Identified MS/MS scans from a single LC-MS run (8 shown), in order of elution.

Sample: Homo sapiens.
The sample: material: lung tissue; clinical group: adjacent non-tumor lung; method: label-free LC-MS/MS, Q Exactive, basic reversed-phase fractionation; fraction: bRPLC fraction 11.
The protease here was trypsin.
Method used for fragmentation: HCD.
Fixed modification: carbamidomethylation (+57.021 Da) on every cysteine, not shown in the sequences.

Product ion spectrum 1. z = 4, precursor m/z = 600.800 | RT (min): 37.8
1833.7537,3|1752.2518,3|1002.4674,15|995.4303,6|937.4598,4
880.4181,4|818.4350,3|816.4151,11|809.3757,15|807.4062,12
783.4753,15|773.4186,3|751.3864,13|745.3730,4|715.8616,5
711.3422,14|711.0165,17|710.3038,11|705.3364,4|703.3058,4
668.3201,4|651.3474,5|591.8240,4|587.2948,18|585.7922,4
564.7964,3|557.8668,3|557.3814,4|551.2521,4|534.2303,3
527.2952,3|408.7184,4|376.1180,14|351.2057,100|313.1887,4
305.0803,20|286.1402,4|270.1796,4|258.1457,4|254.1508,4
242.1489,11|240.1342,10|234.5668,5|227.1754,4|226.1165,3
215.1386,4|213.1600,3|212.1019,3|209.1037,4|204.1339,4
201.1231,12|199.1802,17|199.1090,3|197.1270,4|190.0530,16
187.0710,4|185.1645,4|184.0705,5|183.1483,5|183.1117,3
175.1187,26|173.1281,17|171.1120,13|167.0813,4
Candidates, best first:
#1 (carb)-LIKEDQEAEKLEDDIRQER 90%
Ion assignments:
175.1187,y1
351.2057,y5++
408.7184,y6++
587.2948,y9++
651.3474,y10++
715.8616,y11++
751.3864,y12++
937.4598,y15++
668.3201,y16+++
711.0165,y17+++
270.1796,b2
807.4062,y13-NH3++
527.2952,int IRQE

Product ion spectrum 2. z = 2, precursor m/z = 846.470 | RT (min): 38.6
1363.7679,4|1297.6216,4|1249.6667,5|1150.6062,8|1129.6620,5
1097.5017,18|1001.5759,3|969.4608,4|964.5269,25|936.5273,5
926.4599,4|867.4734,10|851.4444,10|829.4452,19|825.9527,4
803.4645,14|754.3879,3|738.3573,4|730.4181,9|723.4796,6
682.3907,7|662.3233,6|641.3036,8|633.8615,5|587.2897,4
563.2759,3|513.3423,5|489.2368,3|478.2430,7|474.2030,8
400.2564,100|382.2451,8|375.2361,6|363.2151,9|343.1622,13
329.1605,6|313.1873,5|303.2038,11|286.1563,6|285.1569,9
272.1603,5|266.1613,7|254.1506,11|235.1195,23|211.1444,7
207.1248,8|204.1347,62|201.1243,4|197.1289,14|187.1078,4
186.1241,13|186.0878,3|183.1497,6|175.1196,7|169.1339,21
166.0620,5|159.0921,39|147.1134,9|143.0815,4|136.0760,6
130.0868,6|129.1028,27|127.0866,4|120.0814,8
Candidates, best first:
#1 (carb)-VWPHKDYPLIPVGK 99%
Ion assignments:
147.1134,y1
204.1347,y2
303.2038,y3
400.2564,y4
513.3423,y5
723.4796,y7
1001.5759,y9
1129.6620,y10
633.8615,y11++
1363.7679,y12
682.3907,y12++
143.0815,b1
329.1605,b2
563.2759,b4
969.4608,b7
129.1028,y1-H2O
130.0868,y1-NH3
186.1241,y2-H2O
187.1078,y2-NH3
382.2451,y4-H2O
169.1339,int PV-CO
183.1497,int PL-CO
197.1289,int PV
207.1248,int PH-CO
211.1444,int PL
235.1195,int PH
254.1506,int PVG
266.1613,int HK
363.2151,int PHK
478.2430,int PHKD
489.2368,int DYPL
641.3036,int PHKDY
738.3573,int PHKDYP
136.0760,immonium Y
159.0921,immonium W

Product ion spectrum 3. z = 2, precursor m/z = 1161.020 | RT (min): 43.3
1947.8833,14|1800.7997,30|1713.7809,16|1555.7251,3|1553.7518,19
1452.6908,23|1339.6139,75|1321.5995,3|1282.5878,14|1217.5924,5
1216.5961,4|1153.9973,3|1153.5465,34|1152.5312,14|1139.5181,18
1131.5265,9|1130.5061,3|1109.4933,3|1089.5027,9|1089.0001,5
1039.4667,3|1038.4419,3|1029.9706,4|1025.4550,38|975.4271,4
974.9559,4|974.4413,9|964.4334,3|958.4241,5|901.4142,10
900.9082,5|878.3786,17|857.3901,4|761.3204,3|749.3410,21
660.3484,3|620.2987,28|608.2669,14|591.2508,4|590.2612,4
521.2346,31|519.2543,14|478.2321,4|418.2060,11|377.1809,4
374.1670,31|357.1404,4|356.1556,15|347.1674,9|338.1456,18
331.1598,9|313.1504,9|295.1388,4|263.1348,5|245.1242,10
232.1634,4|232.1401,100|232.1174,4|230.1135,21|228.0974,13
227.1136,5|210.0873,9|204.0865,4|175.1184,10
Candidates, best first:
#1 (carb)-TTQFSCTLGEKFEETTADGR 99%
Ion assignments:
175.1184,y1
232.1401,y2
347.1674,y3
418.2060,y4
519.2543,y5
620.2987,y6
749.3410,y7
878.3786,y8
1025.4550,y9
1153.5465,y10
1282.5878,y11
1339.6139,y12
1452.6908,y13
1553.7518,y14
1713.7809,y15
857.3901,y15++
1800.7997,y16
900.9082,y16++
1947.8833,y17
974.4413,y17++
1089.0001,y19++
374.1670,b3
521.2346,b4
608.2669,b5
1321.5995,y12-H2O
228.0974,b2-H2O
356.1556,b3-H2O
357.1404,b3-NH3
590.2612,b5-H2O
230.1135,int TQ
377.1809,int TQF
901.4142,y16++ isotope
1089.5027,y19++ isotope

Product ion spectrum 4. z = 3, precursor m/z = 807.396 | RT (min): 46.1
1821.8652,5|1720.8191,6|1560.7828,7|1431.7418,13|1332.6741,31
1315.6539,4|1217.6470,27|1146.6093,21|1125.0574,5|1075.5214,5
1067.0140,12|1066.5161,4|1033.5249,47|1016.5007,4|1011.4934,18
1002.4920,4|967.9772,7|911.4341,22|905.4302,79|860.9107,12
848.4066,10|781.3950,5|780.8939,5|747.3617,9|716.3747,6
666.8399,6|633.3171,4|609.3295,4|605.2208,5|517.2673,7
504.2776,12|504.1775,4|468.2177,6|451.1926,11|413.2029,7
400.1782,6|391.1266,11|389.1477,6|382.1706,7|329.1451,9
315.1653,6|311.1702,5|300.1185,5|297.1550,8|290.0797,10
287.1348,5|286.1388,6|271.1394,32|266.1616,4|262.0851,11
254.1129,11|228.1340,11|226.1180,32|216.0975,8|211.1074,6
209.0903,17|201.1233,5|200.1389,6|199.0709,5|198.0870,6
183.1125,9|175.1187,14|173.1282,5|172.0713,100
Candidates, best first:
#1 (carb)-QVQSLTCEVDALKGTNESLER 99%
Ion assignments:
175.1187,y1
504.2776,y4
633.3171,y5
747.3617,y6
848.4066,y7
905.4302,y8
1033.5249,y9
517.2673,y9++
1146.6093,y10
1217.6470,y11
609.3295,y11++
1332.6741,y12
666.8399,y12++
1431.7418,y13
716.3747,y13++
1560.7828,y14
780.8939,y14++
1720.8191,y15
860.9107,y15++
1821.8652,y16
911.4341,y16++
967.9772,y17++
1011.4934,y18++
1075.5214,y19++
1125.0574,y20++
172.0713,b1
271.1394,b2
287.1348,y2-NH3
1016.5007,y9-NH3
1315.6539,y12-NH3
1002.4920,y18-H2O++
1066.5161,y19-H2O++
1067.0140,y19-NH3++
254.1129,b2-NH3
382.1706,b3-NH3
468.2177,b4-H2O
173.1282,int SL-CO
183.1125,int SL-H2O
198.0870,int QS-H2O
200.1389,int VQ-CO
201.1233,int SL
216.0975,int QS
228.1340,int VQ
262.0851,int TC
286.1388,int VDA
290.0797,int CE
297.1550,int VQS-H2O
315.1653,int VQS
389.1477,int CEV
391.1266,int TCE
504.1775,int CEVD
781.3950,y14++ isotope

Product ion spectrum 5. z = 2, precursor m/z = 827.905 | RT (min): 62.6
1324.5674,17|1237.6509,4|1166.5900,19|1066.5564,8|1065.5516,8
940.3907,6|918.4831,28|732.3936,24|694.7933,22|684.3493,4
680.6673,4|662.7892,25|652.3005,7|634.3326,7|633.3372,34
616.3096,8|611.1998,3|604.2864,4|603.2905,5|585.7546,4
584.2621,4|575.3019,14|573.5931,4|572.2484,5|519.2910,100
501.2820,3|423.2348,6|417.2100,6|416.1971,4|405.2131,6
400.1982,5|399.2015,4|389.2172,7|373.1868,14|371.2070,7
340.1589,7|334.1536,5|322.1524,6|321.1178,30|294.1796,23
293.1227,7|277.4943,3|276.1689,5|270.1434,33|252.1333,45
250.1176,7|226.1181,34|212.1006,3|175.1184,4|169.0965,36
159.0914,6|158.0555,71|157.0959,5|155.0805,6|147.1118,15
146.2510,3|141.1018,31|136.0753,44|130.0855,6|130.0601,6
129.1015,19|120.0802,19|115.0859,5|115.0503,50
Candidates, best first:
#1 (carb)-NYPATFWVNPQFK 99%
Ion assignments:
147.1118,y1
294.1796,y2
519.2910,y4
633.3372,y5
732.3936,y6
918.4831,y7
1065.5516,y8
1166.5900,y9
1237.6509,y10
158.0555,b1
321.1178,b2
129.1015,y1-H2O
130.0855,y1-NH3
276.1689,y2-H2O
405.2131,y3-NH3
501.2820,y4-H2O
616.3096,y5-NH3
572.2484,b5-H2O
130.0601,a1
293.1227,a2
141.1018,int PA-CO
169.0965,int PA
212.1006,int NP
226.1181,int PQ
252.1333,int PAT-H2O
270.1434,int PAT
334.1536,int FW
340.1589,int NPQ
373.1868,int PQF
400.1982,int WVN
417.2100,int PATF
603.2905,int PATFW
120.0802,immonium F
136.0753,immonium Y
159.0914,immonium W
1066.5564,y8 isotope

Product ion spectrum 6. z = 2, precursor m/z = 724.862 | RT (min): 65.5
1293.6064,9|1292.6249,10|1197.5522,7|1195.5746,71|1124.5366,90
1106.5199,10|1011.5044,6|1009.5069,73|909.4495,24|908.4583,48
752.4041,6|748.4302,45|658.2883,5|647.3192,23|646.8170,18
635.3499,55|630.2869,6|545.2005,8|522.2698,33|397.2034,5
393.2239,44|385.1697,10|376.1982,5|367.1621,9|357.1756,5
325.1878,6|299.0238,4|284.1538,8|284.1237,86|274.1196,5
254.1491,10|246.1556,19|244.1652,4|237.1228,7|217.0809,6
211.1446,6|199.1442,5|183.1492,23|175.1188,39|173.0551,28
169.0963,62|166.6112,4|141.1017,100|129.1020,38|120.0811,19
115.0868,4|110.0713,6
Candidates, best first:
#1 (carb)-LPADTCLLEFAR 99%
Ion assignments:
175.1188,y1
246.1556,y2
393.2239,y3
522.2698,y4
635.3499,y5
748.4302,y6
908.4583,y7
1009.5069,y8
1124.5366,y9
1195.5746,y10
1292.6249,y11
646.8170,y11++
254.1491,b2
325.1878,b3
376.1982,y3-NH3
1106.5199,y9-H2O
909.4495,b8-H2O
129.1020,a1
141.1017,int PA-CO
169.0963,int PA
217.0809,int DT
274.1196,int CL
284.1237,int PAD
385.1697,int PADT
545.2005,int PADTC
658.2883,int PADTCL
120.0811,immonium F
647.3192,y11++ isotope

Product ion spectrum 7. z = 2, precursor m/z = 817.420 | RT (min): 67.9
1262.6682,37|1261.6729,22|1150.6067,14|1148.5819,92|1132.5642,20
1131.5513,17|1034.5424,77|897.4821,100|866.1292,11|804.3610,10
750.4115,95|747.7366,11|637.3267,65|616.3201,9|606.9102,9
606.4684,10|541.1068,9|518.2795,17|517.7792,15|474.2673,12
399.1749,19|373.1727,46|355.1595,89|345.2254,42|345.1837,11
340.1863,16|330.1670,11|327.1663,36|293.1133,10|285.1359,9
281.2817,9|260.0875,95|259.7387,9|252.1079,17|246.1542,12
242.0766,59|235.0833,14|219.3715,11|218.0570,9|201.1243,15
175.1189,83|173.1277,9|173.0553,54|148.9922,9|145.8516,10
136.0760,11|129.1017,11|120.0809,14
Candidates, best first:
#1 (carb)-ESLLNHFLYEVAR 99%
Ion assignments:
175.1189,y1
246.1542,y2
345.2254,y3
474.2673,y4
637.3267,y5
750.4115,y6
897.4821,y7
1034.5424,y8
517.7792,y8++
1148.5819,y9
1261.6729,y10
173.0553,b1
260.0875,b2
373.1727,b3
1131.5513,y9-NH3
242.0766,b2-H2O
355.1595,b3-H2O
173.1277,int SL-CO
201.1243,int SL
252.1079,int NH
285.1359,int HF
293.1133,int YE
399.1749,int NHF
120.0809,immonium F
136.0760,immonium Y
518.2795,y8++ isotope
1132.5642,y9-NH3 isotope

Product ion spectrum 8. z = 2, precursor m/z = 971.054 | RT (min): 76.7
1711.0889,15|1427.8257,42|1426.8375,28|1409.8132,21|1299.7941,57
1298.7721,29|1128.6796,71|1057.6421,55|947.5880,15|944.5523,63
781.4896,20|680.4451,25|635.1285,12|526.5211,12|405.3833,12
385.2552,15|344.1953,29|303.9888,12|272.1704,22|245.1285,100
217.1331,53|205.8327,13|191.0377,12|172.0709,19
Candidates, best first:
#1 (carb)-QPFVQGLALYTPVVLPR 99%
Ion assignments:
272.1704,y2
385.2552,y3
680.4451,y6
781.4896,y7
944.5523,y8
1057.6421,y9
1128.6796,y10
1298.7721,y12
1426.8375,y13
172.0709,b1
1409.8132,y13-NH3
217.1331,int PF-CO
245.1285,int PF
344.1953,int PFV